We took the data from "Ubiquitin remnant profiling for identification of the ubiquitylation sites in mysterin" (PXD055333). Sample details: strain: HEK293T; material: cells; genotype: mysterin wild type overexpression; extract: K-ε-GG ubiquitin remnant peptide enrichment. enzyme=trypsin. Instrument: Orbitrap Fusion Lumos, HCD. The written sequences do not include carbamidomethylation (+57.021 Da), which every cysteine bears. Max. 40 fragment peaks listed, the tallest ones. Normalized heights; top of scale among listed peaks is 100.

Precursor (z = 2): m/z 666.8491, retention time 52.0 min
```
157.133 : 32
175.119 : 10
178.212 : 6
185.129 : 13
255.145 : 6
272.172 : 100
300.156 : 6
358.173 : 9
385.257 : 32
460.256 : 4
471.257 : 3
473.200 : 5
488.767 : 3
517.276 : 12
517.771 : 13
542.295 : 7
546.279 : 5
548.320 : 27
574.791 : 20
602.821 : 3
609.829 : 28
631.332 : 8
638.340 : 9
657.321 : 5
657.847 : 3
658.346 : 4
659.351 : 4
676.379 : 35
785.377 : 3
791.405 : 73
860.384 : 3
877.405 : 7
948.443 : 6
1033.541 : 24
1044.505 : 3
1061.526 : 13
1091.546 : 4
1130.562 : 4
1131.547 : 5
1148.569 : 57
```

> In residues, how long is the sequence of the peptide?
It contains 10 residues.

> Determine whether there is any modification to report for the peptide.
Yes, the peptide has a diglycine remnant of ubiquitin on K4.

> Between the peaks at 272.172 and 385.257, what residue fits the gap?
The gap comes to 113.085. The residue that fits is leucine or isoleucine (L/I), residue mass 113.084.

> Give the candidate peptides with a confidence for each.
ALDK(+114.04)DQYLPR
Est. probability: 99%

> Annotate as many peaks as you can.
y1: 175.119
y2: 272.172
y3: 385.257
y4: 548.320
y5: 676.379
y6: 791.405
y7: 1033.541
y7^2: 517.276
y8: 1148.569
y8^2: 574.791
y9^2: 631.332
b2: 185.129
b3: 300.156
b4: 542.295
b5: 657.321
b6: 785.377
b7: 948.443
b8: 1061.526
y2-17: 255.145
y5-17: 659.351
y8-18: 1130.562
y8-17: 1131.547
b8-17: 1044.505
a2: 157.133
p-18^2: 657.847
internal-DK(+114.04): 358.173
internal-LDK(+114.04): 471.257
internal-DK(+114.04)D: 473.200
p-18^2 M+1: 658.346

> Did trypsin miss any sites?
Missed sites: 0.